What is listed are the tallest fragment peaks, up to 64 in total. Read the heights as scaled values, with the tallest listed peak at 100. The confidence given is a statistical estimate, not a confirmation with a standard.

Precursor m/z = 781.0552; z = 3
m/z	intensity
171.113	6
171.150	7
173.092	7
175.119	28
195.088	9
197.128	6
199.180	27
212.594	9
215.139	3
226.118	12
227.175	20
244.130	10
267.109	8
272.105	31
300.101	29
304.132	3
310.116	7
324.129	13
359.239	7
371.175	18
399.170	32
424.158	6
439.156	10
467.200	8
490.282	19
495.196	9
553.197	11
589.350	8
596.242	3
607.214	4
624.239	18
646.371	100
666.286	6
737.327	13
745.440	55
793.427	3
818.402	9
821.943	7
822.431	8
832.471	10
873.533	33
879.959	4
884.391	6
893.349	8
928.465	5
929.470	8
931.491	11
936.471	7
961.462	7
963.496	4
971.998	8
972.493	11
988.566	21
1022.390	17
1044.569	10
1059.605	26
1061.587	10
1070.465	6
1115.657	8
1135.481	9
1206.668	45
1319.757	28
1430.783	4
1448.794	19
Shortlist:
* C[Pyro-carbamidomethyl]GVVANDGHEIFADKVGVMLAR (0.70)
* none of these (0.30)
Observed mass: 2340.144 Da
Matched peaks: internal VA 171.113 | y1 175.119 | internal GH 195.088 | internal DK 244.130 | internal HE 267.109 | a3 272.105 | b3 300.101 | internal DGH 310.116 | internal GHE 324.129 | y3 359.239 | a4 371.175 | b4 399.170 | internal NDGH 424.158 | internal DGHE 439.156 | y4 490.282 | y5 589.350 | y6 646.371 | y7 745.440 | y14++ 793.427 | y15++ 821.943 | y8 873.533 | b9 893.349 | y17++ 936.471 | y18-NH3++ 963.496 | y18++ 971.998 | y18++ iso1 972.493 | y9 988.566 | b10 1022.390 | y10 1059.605 | b11 1135.481 | y11 1206.668 | y12 1319.757 | y13-H2O 1430.783 | y13 1448.794

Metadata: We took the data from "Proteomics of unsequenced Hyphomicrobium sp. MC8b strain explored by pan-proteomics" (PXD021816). The sample was prepared from Hyphomicrobium sp. MC8b. The digest was prepared with trypsin. Acquired on Q Exactive HF.